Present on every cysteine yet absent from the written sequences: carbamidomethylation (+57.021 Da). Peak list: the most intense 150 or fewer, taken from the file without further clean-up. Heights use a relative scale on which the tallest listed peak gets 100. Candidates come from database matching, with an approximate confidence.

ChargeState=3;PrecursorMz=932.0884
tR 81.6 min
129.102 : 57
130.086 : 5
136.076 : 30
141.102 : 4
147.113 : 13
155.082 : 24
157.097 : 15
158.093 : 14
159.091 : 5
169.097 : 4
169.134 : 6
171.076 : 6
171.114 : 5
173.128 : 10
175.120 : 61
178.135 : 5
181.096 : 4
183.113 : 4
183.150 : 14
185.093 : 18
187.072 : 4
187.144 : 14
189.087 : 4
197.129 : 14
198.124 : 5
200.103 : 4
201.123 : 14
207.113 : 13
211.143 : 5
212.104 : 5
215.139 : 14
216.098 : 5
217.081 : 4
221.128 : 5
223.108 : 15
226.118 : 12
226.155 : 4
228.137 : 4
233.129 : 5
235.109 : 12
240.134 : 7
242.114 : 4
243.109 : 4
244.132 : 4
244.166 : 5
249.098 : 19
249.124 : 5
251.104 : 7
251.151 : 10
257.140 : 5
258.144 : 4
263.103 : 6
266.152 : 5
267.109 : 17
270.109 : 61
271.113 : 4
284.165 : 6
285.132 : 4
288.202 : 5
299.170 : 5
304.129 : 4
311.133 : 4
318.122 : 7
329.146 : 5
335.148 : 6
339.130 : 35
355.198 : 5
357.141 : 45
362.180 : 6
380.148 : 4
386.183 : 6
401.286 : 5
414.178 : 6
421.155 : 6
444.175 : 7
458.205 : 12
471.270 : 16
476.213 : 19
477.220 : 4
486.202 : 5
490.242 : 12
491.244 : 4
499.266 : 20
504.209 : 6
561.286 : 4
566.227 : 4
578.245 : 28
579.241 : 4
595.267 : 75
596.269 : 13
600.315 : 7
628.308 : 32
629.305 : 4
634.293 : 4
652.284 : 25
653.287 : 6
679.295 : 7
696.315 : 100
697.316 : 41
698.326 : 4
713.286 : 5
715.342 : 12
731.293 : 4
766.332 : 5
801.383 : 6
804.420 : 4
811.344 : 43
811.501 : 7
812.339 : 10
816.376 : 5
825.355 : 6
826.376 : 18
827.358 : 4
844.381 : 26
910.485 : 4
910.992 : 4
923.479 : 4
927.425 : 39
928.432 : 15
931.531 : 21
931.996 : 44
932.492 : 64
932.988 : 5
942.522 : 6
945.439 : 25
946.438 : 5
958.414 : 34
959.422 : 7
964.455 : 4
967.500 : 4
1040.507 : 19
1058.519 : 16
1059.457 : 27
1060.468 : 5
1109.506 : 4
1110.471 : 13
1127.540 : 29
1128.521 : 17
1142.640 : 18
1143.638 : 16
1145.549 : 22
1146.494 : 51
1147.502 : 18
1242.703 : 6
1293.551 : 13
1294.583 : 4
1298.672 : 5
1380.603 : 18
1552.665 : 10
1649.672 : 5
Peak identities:
696.315 y5
595.267 y4
175.120 y1
270.109 int(PGD)
1146.494 y9
357.141 int(SPGD)
811.344 y6
697.316 y5 iso1
927.425 b8-H2O
958.414 y7
628.308 b5
136.076 imm Y
1127.540 b10-H2O
578.245 y4-NH3
1059.457 y8
844.381 b7
945.439 b8
155.082 int(PG)
1145.549 b10
499.266 b4
1040.507 b9-H2O
249.098 int(HE-H2O)
1147.502 y9 iso1
1380.603 y11
826.376 b7-H2O
185.093 int(SP)
267.109 int(HE)
471.270 a4
1058.519 b9
157.097 int(SP-CO)
928.432 b8-H2O iso1
215.139 b2
201.123 int(LS)
187.144 a2
158.093 y1-NH3
197.129 b2-H2O
1293.551 y10
596.269 y4 iso1
207.113 int(SF-CO)
715.342 b6
235.109 int(SF)
173.128 int(LS-CO)
1552.665 y13
318.122 y2-NH3
600.315 a5
679.295 y5-NH3
959.422 y7 iso1
335.148 y2
504.209 int(PGDSF)
386.183 int(TFH)
263.103 int(FD)
414.178 int(FHE)
171.076 int(ST-H2O)
825.355 y14 2+
421.155 int(PYC)
221.128 int(TF-CO)
1649.672 y14
249.124 int(TF)
1060.468 y8 iso1
355.198 int(LSPG)
946.438 b8 iso1
217.081 int(ES)
242.114 int(SPG)
271.113 int(PGD) iso1
183.113 int(LS-H2O)
189.087 int(ST)
Rank 1: ITFHESETLSPGDSFSTFDTPYCR
Assignment confidence: confident
Also possible: none found
Calculated mass: 2793.2228 Da | Explained intensity: 64% | Bond coverage: 19 of 23 | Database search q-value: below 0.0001 | Measured neutral mass: 2793.243 Da

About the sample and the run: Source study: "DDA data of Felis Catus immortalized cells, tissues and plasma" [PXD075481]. Origin (species): Felis catus. The sample: material: brain tissue; health: healthy. Enzymatic digestion was performed using trypsin. MS/MS on Q Exactive HF, fragmentation by HCD.